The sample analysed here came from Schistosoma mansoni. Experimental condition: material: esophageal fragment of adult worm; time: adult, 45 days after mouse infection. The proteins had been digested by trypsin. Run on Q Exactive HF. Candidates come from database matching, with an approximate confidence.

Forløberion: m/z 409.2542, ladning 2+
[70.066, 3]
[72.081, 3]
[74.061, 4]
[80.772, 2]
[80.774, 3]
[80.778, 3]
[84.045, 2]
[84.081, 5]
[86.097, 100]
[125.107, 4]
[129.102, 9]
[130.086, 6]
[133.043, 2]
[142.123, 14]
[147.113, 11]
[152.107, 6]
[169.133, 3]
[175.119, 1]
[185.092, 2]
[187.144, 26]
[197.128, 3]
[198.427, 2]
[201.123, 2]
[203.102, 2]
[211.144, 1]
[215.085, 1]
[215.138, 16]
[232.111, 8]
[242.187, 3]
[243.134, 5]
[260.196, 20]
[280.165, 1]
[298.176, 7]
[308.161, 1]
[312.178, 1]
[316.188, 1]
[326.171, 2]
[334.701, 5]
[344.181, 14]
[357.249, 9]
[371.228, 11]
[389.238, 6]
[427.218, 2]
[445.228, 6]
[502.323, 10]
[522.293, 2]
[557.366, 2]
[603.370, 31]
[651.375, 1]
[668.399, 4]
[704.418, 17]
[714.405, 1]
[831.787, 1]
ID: LTTLELK
Assignment confidence: secure
Mods: none
Elemental formula: C37H68N8O12
Protein: Spectrin beta chain (A0A3Q0KNV9)
Protein positions: 2089-2095
Interpreted peaks: {"immonium T": 74.061, "immonium E-H2O": 84.045, "immonium K-NH3": 84.081, "immonium L/I": 86.097, "y1-H2O": 129.102, "y1-NH3": 130.086, "y1": 147.113, "int(TT-H2O)": 185.092, "a2": 187.144, "b2-H2O": 197.128, "int(TT)": 203.102, "b2": 215.138, "y2-H2O": 242.187, "int(LE)": 243.134, "y2": 260.196, "b3-H2O": 298.176, "b3": 316.188, "int(TLE-H2O)": 326.171, "int(TLE)": 344.181, "y3-H2O": 371.228, "y3": 389.238, "int(TTLE)": 445.228, "y4": 502.323, "y5": 603.370, "y6": 704.418}